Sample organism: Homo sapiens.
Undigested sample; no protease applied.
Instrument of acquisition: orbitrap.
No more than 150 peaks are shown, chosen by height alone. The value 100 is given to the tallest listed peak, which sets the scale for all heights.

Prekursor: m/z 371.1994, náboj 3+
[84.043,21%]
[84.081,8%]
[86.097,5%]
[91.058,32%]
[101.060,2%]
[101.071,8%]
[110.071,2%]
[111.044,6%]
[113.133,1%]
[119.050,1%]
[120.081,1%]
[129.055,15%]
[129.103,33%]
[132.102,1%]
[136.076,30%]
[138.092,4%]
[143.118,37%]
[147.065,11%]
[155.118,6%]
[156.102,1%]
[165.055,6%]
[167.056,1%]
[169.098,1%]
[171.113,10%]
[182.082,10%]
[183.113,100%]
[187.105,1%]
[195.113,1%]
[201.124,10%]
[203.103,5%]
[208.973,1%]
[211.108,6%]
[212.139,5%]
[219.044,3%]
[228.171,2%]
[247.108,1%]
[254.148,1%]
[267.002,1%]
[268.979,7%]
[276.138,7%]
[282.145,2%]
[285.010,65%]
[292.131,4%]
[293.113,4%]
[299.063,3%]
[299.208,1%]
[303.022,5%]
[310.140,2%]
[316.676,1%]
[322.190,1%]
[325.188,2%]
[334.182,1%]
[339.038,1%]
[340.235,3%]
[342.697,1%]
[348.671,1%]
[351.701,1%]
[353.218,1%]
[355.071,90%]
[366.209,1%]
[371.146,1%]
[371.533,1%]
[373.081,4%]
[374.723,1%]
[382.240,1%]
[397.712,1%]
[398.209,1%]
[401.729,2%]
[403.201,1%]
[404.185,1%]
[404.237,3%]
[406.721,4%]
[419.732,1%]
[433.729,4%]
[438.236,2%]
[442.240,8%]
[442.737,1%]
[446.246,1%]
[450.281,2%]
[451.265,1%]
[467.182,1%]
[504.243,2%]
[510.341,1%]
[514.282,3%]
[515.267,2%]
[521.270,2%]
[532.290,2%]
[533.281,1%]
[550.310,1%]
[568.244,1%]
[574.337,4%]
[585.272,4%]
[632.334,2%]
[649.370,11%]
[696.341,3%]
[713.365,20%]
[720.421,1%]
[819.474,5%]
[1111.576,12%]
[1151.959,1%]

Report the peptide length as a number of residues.
Number of residues: 9.

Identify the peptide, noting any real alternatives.
EVAVKM(+15.99)KQY
Match confidence: very strong

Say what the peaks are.
- 84.04: E-H2O immonium
- 84.08: K-NH3 immonium
- 101.07: Q immonium
- 136.08: Y immonium
- 182.08: y1
- 201.12: a2
- 211.11: b2-H2O
- 282.15: b3-H2O
- 292.13: y2-H2O
- 293.11: y2-NH3
- 310.14: y2
- 348.67: y5-NH3 2+
- 374.72: y6-CH4SO 2+
- 398.21: y6-NH3 2+
- 401.73: b7 2+
- 406.72: y6 2+
- 433.73: y7-NH3 2+
- 438.24: y3
- 442.24: y7 2+
- 521.27: y4-CH4SO
- 568.24: y4-NH3
- 585.27: y4
- 649.37: y5-CH4SO
- 696.34: y5-NH3
- 713.37: y5
- 819.47: y7-CH4SO

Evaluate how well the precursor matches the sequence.
Since the calculated m/z is 371.1987, the error works out to +1.8 ppm.